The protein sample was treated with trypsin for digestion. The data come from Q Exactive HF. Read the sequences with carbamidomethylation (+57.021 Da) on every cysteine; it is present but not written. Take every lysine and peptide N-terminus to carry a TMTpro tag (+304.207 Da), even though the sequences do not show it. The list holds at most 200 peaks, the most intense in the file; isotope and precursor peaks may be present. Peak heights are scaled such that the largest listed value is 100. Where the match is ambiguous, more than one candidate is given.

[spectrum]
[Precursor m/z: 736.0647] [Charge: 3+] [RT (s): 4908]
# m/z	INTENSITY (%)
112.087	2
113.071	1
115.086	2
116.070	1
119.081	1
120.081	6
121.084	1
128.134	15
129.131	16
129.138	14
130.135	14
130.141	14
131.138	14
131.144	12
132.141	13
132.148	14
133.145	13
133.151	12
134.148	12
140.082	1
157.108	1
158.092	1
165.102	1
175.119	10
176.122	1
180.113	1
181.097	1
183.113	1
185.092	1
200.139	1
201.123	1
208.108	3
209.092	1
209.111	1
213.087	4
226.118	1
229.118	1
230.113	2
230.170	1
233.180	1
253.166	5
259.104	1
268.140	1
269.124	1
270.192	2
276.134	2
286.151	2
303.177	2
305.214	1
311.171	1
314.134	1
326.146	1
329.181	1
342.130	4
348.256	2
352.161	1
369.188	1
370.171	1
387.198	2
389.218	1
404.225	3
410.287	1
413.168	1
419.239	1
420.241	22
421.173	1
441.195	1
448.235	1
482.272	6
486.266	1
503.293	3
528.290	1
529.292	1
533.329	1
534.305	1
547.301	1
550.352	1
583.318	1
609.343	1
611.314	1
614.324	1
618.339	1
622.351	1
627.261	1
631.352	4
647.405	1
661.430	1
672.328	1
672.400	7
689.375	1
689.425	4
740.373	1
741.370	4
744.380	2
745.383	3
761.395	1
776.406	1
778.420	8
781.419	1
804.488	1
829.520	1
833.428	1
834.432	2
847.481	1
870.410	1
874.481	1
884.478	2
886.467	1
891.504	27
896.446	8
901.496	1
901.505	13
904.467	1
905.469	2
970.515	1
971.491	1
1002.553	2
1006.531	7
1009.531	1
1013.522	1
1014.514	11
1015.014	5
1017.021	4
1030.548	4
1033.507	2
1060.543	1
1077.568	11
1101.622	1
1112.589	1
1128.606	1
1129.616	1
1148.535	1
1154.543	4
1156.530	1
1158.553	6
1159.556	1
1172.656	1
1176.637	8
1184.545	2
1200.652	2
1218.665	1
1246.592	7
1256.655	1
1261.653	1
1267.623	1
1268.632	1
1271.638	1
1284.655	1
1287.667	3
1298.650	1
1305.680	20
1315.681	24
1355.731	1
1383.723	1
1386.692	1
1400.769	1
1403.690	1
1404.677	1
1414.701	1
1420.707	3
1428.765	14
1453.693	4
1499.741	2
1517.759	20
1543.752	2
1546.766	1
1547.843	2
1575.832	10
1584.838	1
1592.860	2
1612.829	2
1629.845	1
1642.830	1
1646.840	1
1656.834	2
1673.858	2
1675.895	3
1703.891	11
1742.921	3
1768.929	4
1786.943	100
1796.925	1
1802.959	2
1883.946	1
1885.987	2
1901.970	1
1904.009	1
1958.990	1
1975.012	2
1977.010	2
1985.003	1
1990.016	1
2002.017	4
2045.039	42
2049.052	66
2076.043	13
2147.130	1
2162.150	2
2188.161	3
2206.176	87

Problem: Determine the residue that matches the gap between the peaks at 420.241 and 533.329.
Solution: The spacing comes out at 113.088. That corresponds to leucine or isoleucine (L/I), residue mass 113.084.

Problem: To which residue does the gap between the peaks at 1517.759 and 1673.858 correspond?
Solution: Subtraction gives 156.099, which matches the residue mass of arginine (R) (156.101).

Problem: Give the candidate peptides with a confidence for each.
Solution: DLRPDEVADLFQVTQR
Conf.: 0.99

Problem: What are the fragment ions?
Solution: imm(R-NH3) (112.087), imm(F) (120.081), imm(F) M+1 (121.084), reporter ion (128.134), reporter ion (129.131), reporter ion (129.138), reporter ion (130.135), reporter ion (130.141), reporter ion (131.138), reporter ion (131.144), reporter ion (132.141), reporter ion (132.148), reporter ion (133.145), reporter ion (133.151), reporter ion (134.148), y1-H2O (157.108), y1-NH3 (158.092), y1 (175.119), y1 M+1 (176.122), int VT-H2O (183.113), int PD-CO (185.092), int VT (201.123), int PD (213.087), int EV (229.118), int TQ (230.113), int LR (270.192), int FQ (276.134), y2-NH3 (286.151), y2 (303.177), intact tag (305.214), int QVT-H2O (311.171), int QVT (329.181), int PDE (342.130), int RPD (369.188), y3-NH3 (387.198), int LFQ (389.218), y3 (404.225), b1 (420.241), int PDEV (441.195), int LRPD (482.272), y4-NH3 (486.266), y4 (503.293), b2 (533.329), y5-NH3 (614.324), int PDEVAD (627.261), y5 (631.352), a3 (661.430), b3-NH3 (672.400), b3 (689.425), y6-NH3 (761.395), y6 (778.420), y7-NH3 (874.481), b5-NH3 (884.478), y7 (891.504), b5 (901.505), a6 (1002.553), y8 (1006.531), b6-NH3 (1013.522), b6 (1030.548), y9-NH3 (1060.543), y9 (1077.568), a7 (1101.622), b7-NH3 (1112.589), b7 (1129.616), a8 (1172.656), y10 (1176.637), b8 (1200.652), y11-H2O (1287.667), b9-NH3 (1298.650), y11 (1305.680), b9 (1315.681), a10 (1400.769), y12-NH3 (1403.690), y12 (1420.707), b10 (1428.765), y13-H2O (1499.741), y13 (1517.759), a11 (1547.843), b11 (1575.832), y14-NH3 (1656.834), y14 (1673.858), a12 (1675.895), b12 (1703.891), y15-H2O (1768.929), y15 (1786.943), b13 (1802.959), b14-H2O (1885.987), b14 (1904.009), parent (2206.176)

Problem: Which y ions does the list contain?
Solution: y1, y2, y3, y4, y5, y6, y7, y8, y9, y10, y11, y12, y13, y14 and y15.

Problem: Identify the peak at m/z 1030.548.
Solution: Peak m/z 1030.548 -> b6: the first 6 residues (DLRPDE), charge 1+.